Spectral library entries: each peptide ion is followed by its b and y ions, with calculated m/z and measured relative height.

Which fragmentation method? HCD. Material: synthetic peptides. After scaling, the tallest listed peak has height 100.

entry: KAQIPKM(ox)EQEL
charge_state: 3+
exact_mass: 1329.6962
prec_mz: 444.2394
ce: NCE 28
mzs: [441.282, 132.102, 328.198, 600.308, 535.787, 471.758, 200.139, 538.335, 261.145, 666.430, 407.236, 566.289, 445.718, 890.429, 813.465, 164.603, 793.376, 269.671, 333.719]
intensities: [100, 73, 38, 36, 29, 21, 7, 5, 5, 5, 4, 2, 2, 2, 1, 1, 1, 1, 1]
assignment: ["b4", "y1", "b3", "b10²⁺", "b9²⁺", "b8²⁺", "b2", "b5", "y2", "b6", "b7²⁺", "y9²⁺", "y7²⁺", "y7", "b7", "b3²⁺", "y6", "b5²⁺", "b6²⁺"]

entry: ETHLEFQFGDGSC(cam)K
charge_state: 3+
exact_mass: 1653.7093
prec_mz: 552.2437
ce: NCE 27
mzs: [623.245, 770.314, 885.410, 451.197, 610.283, 757.352, 385.661, 566.224, 307.143, 147.113, 763.341]
intensities: [100, 91, 41, 38, 37, 31, 21, 19, 18, 12, 11]
assignment: ["y6", "y7", "b7", "y4", "b5", "b6", "y7²⁺", "y5", "y2", "y1", "y13²⁺"]

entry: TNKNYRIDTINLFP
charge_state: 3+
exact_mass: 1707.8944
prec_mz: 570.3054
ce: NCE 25
mzs: [723.889, 667.347, 116.071, 797.423, 263.139, 610.325, 553.783, 216.098, 1333.686, 1446.770, 1219.643, 1005.511, 890.484, 747.409, 777.400, 344.193, 503.259, 1106.559]
intensities: [100, 76, 68, 33, 9, 7, 4, 3, 1, 1, 1, 1, 1, 1, 1, 1, 1, 1]
assignment: ["b12²⁺", "b11²⁺", "y1", "b13²⁺", "y2", "b10²⁺", "b9²⁺", "b2", "b11", "b12", "b10", "b8", "b7", "y12²⁺", "b6", "b3", "b8²⁺", "b9"]

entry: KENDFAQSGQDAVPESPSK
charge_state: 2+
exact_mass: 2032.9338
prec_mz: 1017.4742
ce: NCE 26
mzs: [644.325, 1390.623, 418.230, 331.198, 487.215, 814.430, 1220.518, 1201.570, 833.379, 705.320, 1400.665, 1616.719, 743.393, 1547.734, 1114.537, 634.283, 953.427, 1329.628, 920.411, 1291.555, 929.457, 1703.751, 944.421]
intensities: [100, 48, 16, 14, 12, 10, 9, 8, 7, 6, 5, 5, 5, 5, 5, 4, 4, 4, 4, 3, 3, 2, 1]
assignment: ["y6", "b13", "y4", "y3", "b4", "y8", "b11", "y12", "b7", "b6", "y14", "b15", "y7", "y15", "y11", "b5", "y18²⁺", "y13", "b8", "b12", "y9", "b16", "b18²⁺"]

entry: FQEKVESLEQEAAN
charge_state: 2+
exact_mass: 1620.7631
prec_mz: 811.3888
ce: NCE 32
mzs: [133.061, 204.098, 276.134, 1090.542, 761.383, 609.804, 674.325, 961.499, 545.774, 632.340, 405.177, 848.415, 275.135, 1218.600, 533.272, 404.178, 481.253, 1347.643, 532.236, 1418.680, 709.844, 1346.643, 424.711, 1489.717, 661.279]
intensities: [100, 71, 69, 54, 53, 46, 44, 42, 41, 40, 35, 26, 22, 16, 15, 10, 9, 9, 8, 6, 5, 3, 3, 2, 2]
assignment: ["y1", "y2", "b2", "b9", "b6", "b10²⁺", "b11²⁺", "b8", "b9²⁺", "b5", "b3", "b7", "y3", "b10", "b4", "y4", "b8²⁺", "b11", "y5", "b12", "b12²⁺", "y12", "b7²⁺", "b13", "y6"]

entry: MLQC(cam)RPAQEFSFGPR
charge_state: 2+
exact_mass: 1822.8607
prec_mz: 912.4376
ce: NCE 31
mzs: [1135.553, 710.362, 175.119, 689.322, 1114.513, 1552.703, 726.346, 329.193, 563.294, 967.463, 373.190, 1348.614, 245.132, 476.262]
intensities: [100, 42, 40, 35, 27, 20, 20, 16, 15, 13, 13, 13, 12, 9]
assignment: ["y10", "y6", "y1", "b5", "b9", "b13", "y12²⁺", "y3", "y5", "y8", "b3", "b11", "b2", "y4"]

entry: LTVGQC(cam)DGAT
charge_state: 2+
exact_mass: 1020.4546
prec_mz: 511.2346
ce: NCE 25
mzs: [215.139, 120.066, 807.330, 708.262, 831.367, 774.345, 499.287, 902.404, 371.229, 523.182, 659.318, 908.378, 191.103]
intensities: [100, 12, 9, 7, 6, 6, 6, 5, 5, 4, 3, 2, 2]
assignment: ["b2", "y1", "y8", "y7", "b8", "b7", "b5", "b9", "b4", "y5", "b6", "y9", "y2"]

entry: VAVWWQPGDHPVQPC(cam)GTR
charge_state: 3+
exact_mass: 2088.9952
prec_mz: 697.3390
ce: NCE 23
mzs: [817.878, 660.809, 910.918, 724.839, 171.113, 960.452, 270.181, 456.261, 642.340, 770.398, 995.971, 590.271, 914.451, 1320.611, 612.283, 1051.510, 526.259, 718.330, 457.729, 817.398, 583.772, 175.119, 295.639]
intensities: [100, 100, 87, 27, 25, 23, 22, 16, 9, 8, 7, 6, 5, 3, 3, 3, 2, 2, 2, 1, 1, 1, 1]
assignment: ["y14²⁺", "y12²⁺", "y15²⁺", "y13²⁺", "b2", "y16²⁺", "b3", "b4", "b5", "b6", "y17²⁺", "y5", "y8", "y12", "y11²⁺", "y9", "y9²⁺", "y6", "y8²⁺", "y7", "y10²⁺", "y1", "y5²⁺"]

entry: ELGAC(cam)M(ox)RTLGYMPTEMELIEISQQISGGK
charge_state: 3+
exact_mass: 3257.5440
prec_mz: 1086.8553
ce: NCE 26
mzs: [1046.548, 804.421, 1159.632, 1399.617, 348.188, 917.505, 993.925, 1272.716, 1050.467, 261.156, 1268.576, 461.272, 717.389, 589.330, 863.883, 634.792, 1335.618, 1107.009, 1532.799, 929.404, 204.134, 147.113, 243.134]
intensities: [100, 93, 62, 53, 52, 52, 32, 30, 29, 27, 26, 25, 23, 19, 14, 13, 13, 13, 10, 10, 8, 8, 6]
assignment: ["y10", "y8", "y11", "b12", "y4", "y9", "b17²⁺", "y12", "b18²⁺", "y3", "b11", "y5", "y7", "y6", "b15²⁺", "b11²⁺", "b23²⁺", "b19²⁺", "y14", "b16²⁺", "y2", "y1", "b2"]